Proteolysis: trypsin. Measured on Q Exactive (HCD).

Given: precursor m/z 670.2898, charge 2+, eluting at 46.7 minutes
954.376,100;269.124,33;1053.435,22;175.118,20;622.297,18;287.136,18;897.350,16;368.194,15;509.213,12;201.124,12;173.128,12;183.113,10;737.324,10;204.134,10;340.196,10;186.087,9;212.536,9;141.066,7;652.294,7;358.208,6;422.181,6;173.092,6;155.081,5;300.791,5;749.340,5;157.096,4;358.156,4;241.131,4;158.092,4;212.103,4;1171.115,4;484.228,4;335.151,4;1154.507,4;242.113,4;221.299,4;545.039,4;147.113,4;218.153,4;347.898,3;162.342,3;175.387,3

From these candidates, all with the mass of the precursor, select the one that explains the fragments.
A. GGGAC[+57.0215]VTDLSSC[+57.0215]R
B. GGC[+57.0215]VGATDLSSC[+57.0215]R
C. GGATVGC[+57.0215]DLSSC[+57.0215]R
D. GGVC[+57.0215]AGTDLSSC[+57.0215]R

C fits best.

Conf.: very high, 99%
Peak identities: 954.376 -> y8 | 269.124 -> b4-H2O | 1053.435 -> y9 | 175.118 -> y1 | 622.297 -> y5 | 287.136 -> b4 | 897.350 -> y7 | 368.194 -> b5-H2O | 509.213 -> y4 | 201.124 -> int. TV | 173.128 -> int. TV-CO | 183.113 -> int. TV-H2O | 737.324 -> y6 | 186.087 -> b3 | 422.181 -> y3 | 173.092 -> int. AT | 155.081 -> int. AT-H2O | 157.096 -> int. VG | 158.092 -> a3 | 335.151 -> y2